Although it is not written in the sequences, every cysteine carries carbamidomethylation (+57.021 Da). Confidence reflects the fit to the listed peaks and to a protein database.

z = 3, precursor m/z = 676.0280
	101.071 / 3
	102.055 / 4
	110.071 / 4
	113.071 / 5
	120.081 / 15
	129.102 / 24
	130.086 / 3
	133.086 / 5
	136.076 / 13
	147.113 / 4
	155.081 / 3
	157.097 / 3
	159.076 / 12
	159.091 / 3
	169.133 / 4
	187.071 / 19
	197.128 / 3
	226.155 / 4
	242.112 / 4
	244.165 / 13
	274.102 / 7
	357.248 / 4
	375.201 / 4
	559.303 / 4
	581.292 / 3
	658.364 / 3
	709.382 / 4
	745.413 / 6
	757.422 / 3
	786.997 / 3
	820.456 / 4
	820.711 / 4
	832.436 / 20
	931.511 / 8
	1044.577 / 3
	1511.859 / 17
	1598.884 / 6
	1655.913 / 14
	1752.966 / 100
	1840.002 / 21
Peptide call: DASPGSPLEKLVSSVSDLPK [secure, 99%]
Mods: none
Chemical formula: C88H148N22O32
Calculated mass: 2025.0630 Da
Bond coverage: 14 of 19
Source protein: Hydroxymethylglutaryl-CoA synthase, mitochondrial (Hmgcs2, P54869)
Taxon: Mus musculus
Precursor neutral mass: 2025.062 Da
Identified fragments: 102.055 immonium E | 129.102 y1-H2O | 130.086 y1-NH3 | 147.113 y1 | 155.081 int PG | 159.076 a2 | 187.071 b2 | 226.155 y2-H2O | 242.112 int SPG | 244.165 y2 | 274.102 b3 | 357.248 y3 | 559.303 y5 | 581.292 int PGSPLE | 658.364 y6 | 745.413 y7 | 832.436 y8 | 931.511 y9 | 1044.577 y10 | 1511.859 y14 | 1598.884 y15 | 1655.913 y16 | 1752.966 y17 | 1840.002 y18

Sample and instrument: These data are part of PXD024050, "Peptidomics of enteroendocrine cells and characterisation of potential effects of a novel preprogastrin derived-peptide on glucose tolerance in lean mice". Sample source (organism): Mus musculus. Digestion enzyme: trypsin. The spectra were recorded on Q Exactive.